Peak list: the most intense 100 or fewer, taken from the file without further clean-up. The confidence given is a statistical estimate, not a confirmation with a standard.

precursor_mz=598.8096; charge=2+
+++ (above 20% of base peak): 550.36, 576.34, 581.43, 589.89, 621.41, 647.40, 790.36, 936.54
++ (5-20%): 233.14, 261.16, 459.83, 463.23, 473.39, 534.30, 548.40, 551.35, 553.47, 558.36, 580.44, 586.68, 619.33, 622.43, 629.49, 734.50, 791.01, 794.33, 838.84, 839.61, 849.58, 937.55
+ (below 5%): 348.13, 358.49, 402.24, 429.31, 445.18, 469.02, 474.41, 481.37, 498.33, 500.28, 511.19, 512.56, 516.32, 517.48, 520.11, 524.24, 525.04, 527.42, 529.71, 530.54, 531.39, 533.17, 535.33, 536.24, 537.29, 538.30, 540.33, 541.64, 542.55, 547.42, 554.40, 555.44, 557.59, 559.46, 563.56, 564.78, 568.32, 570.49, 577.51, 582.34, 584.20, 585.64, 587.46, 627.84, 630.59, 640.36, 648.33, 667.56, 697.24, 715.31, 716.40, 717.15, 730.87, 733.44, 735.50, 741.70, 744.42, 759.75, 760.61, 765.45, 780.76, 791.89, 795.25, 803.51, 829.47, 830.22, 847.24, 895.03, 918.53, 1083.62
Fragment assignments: 550.36: y4 | 621.41: y5 | 734.50: y6 | 849.58: y7 | 936.54: y8 | 1083.62: y9 | 261.16: b2 | 463.23: b4 | 576.34: b5 | 647.40: b6 | 744.42: b7 | 918.53: y8-H2O | 459.83: y8-H2O(2+) | 445.18: b4-H2O | 558.36: b5-H2O | 629.49: b6-H2O | 233.14: a2 | 548.40: a5 | 589.89: precursor-H2O(2+) | 551.35: y4 iso1 | 559.46: b5-H2O iso1 | 577.51: b5 iso1 | 622.43: y5 iso1 | 630.59: b6-H2O iso1 | 648.33: b6 iso1 | 735.50: y6 iso1 | 937.55: y8 iso1
Ranked matches:
#1 LFSDIAPMFR (almost certain)
Modifications: none
Molecular formula: C56H85N13O14S
Calculated mass: 1195.6060 Da
Share of listed intensity explained: 67%
Bonds covered: 7 of 9
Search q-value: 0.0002
Precursor neutral mass: 1195.605 Da
Residues whose order the peaks leave open: M8-R10

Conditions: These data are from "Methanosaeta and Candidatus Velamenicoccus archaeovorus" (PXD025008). Digest: trypsin. Setup: LTQ Orbitrap Velos, CID. Fragment m/z values are accurate only to about 0.5.